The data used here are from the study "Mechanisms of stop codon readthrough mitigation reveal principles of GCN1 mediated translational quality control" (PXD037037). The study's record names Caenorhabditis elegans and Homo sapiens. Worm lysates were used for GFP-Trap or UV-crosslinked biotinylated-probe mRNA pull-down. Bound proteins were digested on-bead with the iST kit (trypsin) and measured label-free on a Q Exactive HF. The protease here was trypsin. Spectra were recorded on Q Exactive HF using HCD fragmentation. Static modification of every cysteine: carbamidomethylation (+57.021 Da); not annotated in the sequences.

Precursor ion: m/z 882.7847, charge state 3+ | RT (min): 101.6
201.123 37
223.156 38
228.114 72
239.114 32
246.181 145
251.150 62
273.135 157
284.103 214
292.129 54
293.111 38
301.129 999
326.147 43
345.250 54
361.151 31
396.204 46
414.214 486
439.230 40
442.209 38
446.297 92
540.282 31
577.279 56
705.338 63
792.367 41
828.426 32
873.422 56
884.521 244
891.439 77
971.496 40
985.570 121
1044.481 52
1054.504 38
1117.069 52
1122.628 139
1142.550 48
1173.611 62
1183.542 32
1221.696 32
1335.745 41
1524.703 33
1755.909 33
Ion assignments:
246.181  y2 +VK
345.250  y3 +V
446.297  y4 +T
884.521  y8
985.570  y9 +T
1122.628  y10 +H
1221.696  y11 +V
1335.745  y12 +N
1755.909  y15 +YEQ
971.496  y17++ +SV
1117.069  y19++ +YQ
1173.611  y20++ +L
828.426  y21+++ +H
301.129  b2 +YH
414.214  b3 +L
577.279  b4 +Y
705.338  b5 +Q
792.367  b6 +S
891.439  b7 +V
1054.504  b8 +Y
1183.542  b9 +E
1524.703  b12 +QNV
1044.481  b17++
396.204  b3-H2O
873.422  b7-H2O
1142.550  b19-H2O++
273.135  a2
201.123  int. TV
223.156  int. HL-CO
239.114  int. HT
251.150  int. HL
292.129  int. YQ
293.111  int. YE
326.147  int. PNN
439.230  int. PNNI
540.282  int. PNNIT
What it could be:
1) YHLYQSVYEQNVHTPNNITVVK, 99%
Mods: none
Precursor mass error: +3.2 ppm
Explained intensity: 91%
Species: Caenorhabditis elegans
Neutral mass: 2645.332 Da